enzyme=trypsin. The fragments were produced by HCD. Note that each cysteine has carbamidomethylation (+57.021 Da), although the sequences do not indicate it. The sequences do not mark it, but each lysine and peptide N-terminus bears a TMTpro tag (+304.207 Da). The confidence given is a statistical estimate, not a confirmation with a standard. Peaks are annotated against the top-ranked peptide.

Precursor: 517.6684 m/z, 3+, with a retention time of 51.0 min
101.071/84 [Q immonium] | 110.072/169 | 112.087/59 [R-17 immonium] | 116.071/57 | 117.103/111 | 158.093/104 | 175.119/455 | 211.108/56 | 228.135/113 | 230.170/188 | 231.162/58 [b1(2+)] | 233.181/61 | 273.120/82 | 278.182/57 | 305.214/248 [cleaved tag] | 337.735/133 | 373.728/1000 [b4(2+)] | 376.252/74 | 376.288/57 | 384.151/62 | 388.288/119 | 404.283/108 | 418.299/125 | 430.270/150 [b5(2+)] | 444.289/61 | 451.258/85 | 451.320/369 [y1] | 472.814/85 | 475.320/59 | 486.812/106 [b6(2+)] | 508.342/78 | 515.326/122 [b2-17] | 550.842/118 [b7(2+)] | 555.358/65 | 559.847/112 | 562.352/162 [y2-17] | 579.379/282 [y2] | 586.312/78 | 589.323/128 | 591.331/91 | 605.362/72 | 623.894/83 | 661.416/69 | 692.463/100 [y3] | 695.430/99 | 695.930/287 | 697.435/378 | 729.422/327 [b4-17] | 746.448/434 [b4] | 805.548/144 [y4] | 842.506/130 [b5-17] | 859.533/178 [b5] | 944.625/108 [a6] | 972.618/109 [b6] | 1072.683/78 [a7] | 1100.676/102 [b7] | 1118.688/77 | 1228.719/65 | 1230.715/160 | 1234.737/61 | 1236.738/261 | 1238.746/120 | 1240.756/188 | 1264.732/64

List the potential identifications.
RAVDLIQK
Posterior probability: 99%
Could also be: none found

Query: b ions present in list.
b1, b4, b5, b6 and b7.